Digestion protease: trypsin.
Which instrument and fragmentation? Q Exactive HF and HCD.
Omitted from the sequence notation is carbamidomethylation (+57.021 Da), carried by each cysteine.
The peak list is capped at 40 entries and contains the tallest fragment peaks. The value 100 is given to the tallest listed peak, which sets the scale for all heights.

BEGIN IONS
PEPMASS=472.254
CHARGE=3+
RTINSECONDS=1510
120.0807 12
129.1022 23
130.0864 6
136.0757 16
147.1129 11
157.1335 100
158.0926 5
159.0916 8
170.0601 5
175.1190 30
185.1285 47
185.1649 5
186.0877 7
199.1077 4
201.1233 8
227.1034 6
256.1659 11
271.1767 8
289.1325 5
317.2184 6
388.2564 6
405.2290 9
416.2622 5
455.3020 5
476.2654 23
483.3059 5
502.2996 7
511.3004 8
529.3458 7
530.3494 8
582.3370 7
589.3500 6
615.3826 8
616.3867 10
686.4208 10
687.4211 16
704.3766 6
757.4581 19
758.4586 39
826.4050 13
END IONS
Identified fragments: 175.1190 y1; 405.2290 y3; 476.2654 y4; 589.3500 y5; 704.3766 y6; 511.3004 b5; 582.3370 b6; 826.4050 b8; 158.0926 y1-NH3; 289.1325 y2-NH3; 483.3059 a5
Top hit: GRPTVAEDIAVMR (99%)
Modifications: none
Molecular formula: C59H103N19O19S
Calculated mass: 1413.7398 Da
Bond coverage: 7 of 12
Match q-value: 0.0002